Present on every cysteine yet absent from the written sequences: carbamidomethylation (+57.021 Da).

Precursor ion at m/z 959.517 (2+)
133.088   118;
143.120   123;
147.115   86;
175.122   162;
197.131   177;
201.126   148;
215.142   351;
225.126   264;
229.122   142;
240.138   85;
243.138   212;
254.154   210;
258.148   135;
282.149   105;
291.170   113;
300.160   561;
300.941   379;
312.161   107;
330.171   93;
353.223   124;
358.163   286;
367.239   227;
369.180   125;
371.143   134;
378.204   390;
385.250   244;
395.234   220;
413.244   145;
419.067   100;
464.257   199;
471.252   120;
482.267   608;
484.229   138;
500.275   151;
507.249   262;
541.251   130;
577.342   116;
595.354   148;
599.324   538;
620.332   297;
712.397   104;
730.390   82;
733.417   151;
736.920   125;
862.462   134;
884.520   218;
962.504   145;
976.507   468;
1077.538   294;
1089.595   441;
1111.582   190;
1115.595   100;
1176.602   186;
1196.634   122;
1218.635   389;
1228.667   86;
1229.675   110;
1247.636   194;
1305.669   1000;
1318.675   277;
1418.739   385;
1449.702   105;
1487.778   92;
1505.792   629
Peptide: ELGLSLSEINELLESGSK
Estimated confidence: 99%
Mods: none | Formula: C82H140N20O32 | Calculated monoisotopic mass: 1916.9943 Da | Explained intensity: 56% | Backbone bonds with an ion: 15 of 17 | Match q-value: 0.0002 | Observed mass: 1917.019 Da | Order taken from the database: E1-L2, G16-S17
Peak assignments: y1+ at 147.12, LS internal at 201.13, a2+ at 215.14, b2-H2O+ at 225.13, GLS-H2O internal at 240.14, b2+ at 243.14, GLS internal at 258.15, b3-H2O+ at 282.15, y3+ at 291.17, b3+ at 300.16, LSE-H2O internal at 312.16, LSE internal at 330.17, y4+ at 378.20, a4+ at 385.25, b4-H2O+ at 395.23, b4+ at 413.24, b5-H2O+ at 482.27, b5+ at 500.28, y5+ at 507.25, b6-H2O+ at 595.35, y6+ at 620.33, y7+ at 733.42, y8+ at 862.46, y9+ at 976.51, y10+ at 1089.60, y11+ at 1218.64, y12+ at 1305.67, y14-H2O+ at 1487.78, y14+ at 1505.79
Probable co-eluting peptide: IDELMAAVDSYIPTPER, charge 2, m/z 960.48; its peaks: y1+ at 175.12, b2+ at 229.12, b3+ at 358.16, b4+ at 471.25, y5+ at 599.32, y8+ at 962.50, y9+ at 1077.54, y10+ at 1176.60, y11+ at 1247.64, y12+ at 1318.68

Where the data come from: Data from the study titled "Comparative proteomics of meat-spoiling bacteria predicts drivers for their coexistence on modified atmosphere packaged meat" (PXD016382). Recorded for this sample: material: bacterial cells; medium: meat simulation medium; time: exponential growth phase. The protease here was trypsin. Spectra from Q Exactive HF-X, fragmentation method HCD.